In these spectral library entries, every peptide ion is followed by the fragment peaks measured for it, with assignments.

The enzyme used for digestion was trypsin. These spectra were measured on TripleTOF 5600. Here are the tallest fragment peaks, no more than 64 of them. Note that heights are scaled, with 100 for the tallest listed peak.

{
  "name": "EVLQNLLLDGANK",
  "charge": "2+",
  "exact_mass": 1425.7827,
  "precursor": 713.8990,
  "moz": [198.107,201.122,226.105,227.137,229.117,231.092,242.148,243.106,249.130,261.143,292.119,296.170,297.165,300.136,324.180,327.190,338.189,339.187,341.223,342.204,355.197,356.190,357.182,359.136,382.180,389.218,412.175,424.236,441.236,445.211,455.265,456.203,459.271,475.252,504.243,511.257,515.284,521.284,528.274,539.277,554.280,557.252,561.292,601.333,617.322,644.342,680.325,691.333,710.408,730.412,740.342,776.407,818.443,826.448,831.405,843.477,918.454,953.595,957.530,1048.545,1084.541,1164.537,1198.670,1348.602],
  "height": [31,65,56,29,54,38,47,35,29,29,29,31,29,31,47,37,29,50,30,31,31,42,41,35,35,89,29,29,43,29,32,31,29,35,53,60,31,35,31,47,29,52,31,41,95,35,29,32,44,77,29,35,72,34,31,61,43,29,100,71,54,31,36,32],
  "ann": ["","a2","","","b2","","","internal GAN","","","","","","","","","","","","b3","","internal LQN","","","","y4","","","","","","","","","y5","","","","","","","","","","y6","","","","","y7","","","","","","y8","","","y9","","","","y11",""]
}
Certainty: 0.98

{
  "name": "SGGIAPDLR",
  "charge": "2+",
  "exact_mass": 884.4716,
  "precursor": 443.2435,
  "moz": [117.066,129.104,143.121,145.063,158.097,171.112,175.119,185.163,202.082,225.127,228.123,229.155,230.101,242.150,271.180,273.120,287.173,288.204,315.169,317.169,341.182,358.208,368.199,386.206,397.219,400.220,403.230,407.176,422.243,425.203,429.258,433.231,434.244,446.255,483.257,500.280,500.287,554.292,569.348,571.319,572.315,583.288,586.348,599.325,625.305,640.401,642.402,656.338,659.360,668.411,671.390,672.341,673.364,679.386,684.411,685.358,700.359,701.375,715.425,739.433,741.432,785.446,798.448,816.471],
  "height": [2,2,4,5,2,2,4,3,6,2,4,5,3,4,3,5,28,54,13,2,3,10,8,8,4,4,5,3,2,5,4,4,3,3,4,61,3,4,4,100,5,2,4,3,4,2,4,2,3,4,2,3,7,5,10,3,3,5,2,2,16,3,7,2],
  "ann": ["a2","","","b2","","internal GI","y1","","b3","","","","","internal GIA","y2-NH3","","a4","y2","b4","","","a5","b5-H2O","b5","","","y3","","","","","","precursor-H2O^2","","b6","y4","","y5-NH3","","y5","","","","","","","","","","","","","","","y6","","","","","","y7","","y8",""]
}
Certainty: 0.99